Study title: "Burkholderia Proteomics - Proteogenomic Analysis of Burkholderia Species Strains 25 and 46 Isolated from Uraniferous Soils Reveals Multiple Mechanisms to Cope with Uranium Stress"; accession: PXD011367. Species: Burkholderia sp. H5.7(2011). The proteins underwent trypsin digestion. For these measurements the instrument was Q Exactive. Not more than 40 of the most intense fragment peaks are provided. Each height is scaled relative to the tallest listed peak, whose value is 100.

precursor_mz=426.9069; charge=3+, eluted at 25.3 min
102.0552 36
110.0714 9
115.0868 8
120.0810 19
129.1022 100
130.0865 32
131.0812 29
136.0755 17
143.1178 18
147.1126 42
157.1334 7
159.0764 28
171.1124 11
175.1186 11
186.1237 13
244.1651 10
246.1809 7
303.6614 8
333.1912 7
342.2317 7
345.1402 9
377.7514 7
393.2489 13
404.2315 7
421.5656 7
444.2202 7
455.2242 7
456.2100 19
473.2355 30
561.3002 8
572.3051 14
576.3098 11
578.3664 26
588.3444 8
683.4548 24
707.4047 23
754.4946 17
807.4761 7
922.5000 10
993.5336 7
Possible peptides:
#1 KSAADVEGKFVK (almost certain)
Modified residues: none
Precursor error: +0.7 ppm
Share of listed intensity explained: 57%
Backbone bonds with an ion: 6 of 11
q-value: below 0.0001
Residues whose order the peaks leave open: K1-D5, G8-K9
Labelled peaks:
m/z 147.1126: y1
m/z 246.1809: y2
m/z 393.2489: y3
m/z 578.3664: y5
m/z 707.4047: y6
m/z 473.2355: b5
m/z 572.3051: b6
m/z 129.1022: y1-18
m/z 130.0865: y1-17
m/z 455.2242: b5-18
m/z 456.2100: b5-17
m/z 333.1912: int. GKF
m/z 345.1402: int. SAAD
m/z 102.0552: imm. E
m/z 120.0810: imm. F